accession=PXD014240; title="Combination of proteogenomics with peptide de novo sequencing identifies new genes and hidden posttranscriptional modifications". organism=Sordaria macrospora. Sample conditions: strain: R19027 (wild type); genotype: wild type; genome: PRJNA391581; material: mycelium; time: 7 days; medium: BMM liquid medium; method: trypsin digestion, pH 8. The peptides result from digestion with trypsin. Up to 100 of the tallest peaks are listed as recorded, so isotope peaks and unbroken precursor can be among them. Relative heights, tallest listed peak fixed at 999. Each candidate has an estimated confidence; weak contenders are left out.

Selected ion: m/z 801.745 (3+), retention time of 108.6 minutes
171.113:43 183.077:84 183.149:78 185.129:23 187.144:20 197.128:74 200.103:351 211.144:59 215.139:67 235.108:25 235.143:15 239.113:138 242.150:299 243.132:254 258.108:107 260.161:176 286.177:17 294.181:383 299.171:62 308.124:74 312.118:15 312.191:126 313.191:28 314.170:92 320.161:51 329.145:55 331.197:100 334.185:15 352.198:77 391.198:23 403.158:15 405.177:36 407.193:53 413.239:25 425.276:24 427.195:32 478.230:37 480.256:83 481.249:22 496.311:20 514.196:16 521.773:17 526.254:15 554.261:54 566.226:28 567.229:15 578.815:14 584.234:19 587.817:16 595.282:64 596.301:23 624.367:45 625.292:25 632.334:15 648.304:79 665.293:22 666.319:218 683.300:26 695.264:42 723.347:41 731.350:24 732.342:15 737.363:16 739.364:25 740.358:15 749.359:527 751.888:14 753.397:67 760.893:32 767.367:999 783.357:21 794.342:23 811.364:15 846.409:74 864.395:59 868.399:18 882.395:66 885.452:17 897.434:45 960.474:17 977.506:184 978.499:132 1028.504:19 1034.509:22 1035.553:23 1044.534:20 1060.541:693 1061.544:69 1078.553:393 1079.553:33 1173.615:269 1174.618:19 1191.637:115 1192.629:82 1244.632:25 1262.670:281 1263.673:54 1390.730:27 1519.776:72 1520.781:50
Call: THLQDATPLTLAQEFSGYVAQL (almost certain, 99%)
Modified residues: none; Matched intensity: 85%; Protein: fumarate hydratase (SMACR_05224, A0A8S8ZTA8); Organism: Sordaria macrospora; Neutral mass: 2402.213 Da; Cleavage: one end was not made by the enzyme
Annotation:
m/z 171.113: int. VA
m/z 183.149: int. PL-CO
m/z 185.129: int. LA
m/z 187.144: int. LT-CO
m/z 197.128: int. LT-H2O
m/z 200.103: int. AQ
m/z 211.144: int. PL
m/z 215.139: int. LT
m/z 235.108: int. FS
m/z 239.113: b_2
m/z 242.150: y_2-H2O
m/z 243.132: y_2-NH3
m/z 258.108: int. QE
m/z 260.161: y_2
m/z 286.177: int. TLA
m/z 294.181: int. TPL-H2O
m/z 299.171: int. VAQ
m/z 308.124: int. SGY
m/z 312.191: int. TPL
m/z 313.191: int. TPL M+1
m/z 314.170: y_3-NH3
m/z 320.161: int. GYV
m/z 329.145: int. AQE
m/z 331.197: y_3
m/z 334.185: b_3-H2O
m/z 352.198: b_3
m/z 391.198: int. GYVA
m/z 405.177: int. QEF
m/z 407.193: int. SGYV
m/z 413.239: y_4-NH3
m/z 425.276: int. PLTL
m/z 480.256: b_4
m/z 496.311: int. PLTLA
m/z 595.282: b_5
m/z 624.367: int. PLTLAQ
m/z 648.304: b_6-H2O
m/z 666.319: b_6
m/z 749.359: b_7-H2O
m/z 767.367: b_7
m/z 846.409: b_8-H2O
m/z 897.434: b_17-NH3++
m/z 960.474: b_9-NH3
m/z 977.506: b_9
m/z 1028.504: b_19-NH3++
m/z 1060.541: b_10-H2O
m/z 1061.544: b_10-H2O M+1
m/z 1078.553: b_10
m/z 1079.553: b_10 M+1
m/z 1173.615: b_11-H2O
m/z 1174.618: b_11-H2O M+1
m/z 1191.637: b_11
m/z 1262.670: b_12
m/z 1263.673: b_12 M+1
m/z 1390.730: b_13
m/z 1519.776: b_14
m/z 1520.781: b_14 M+1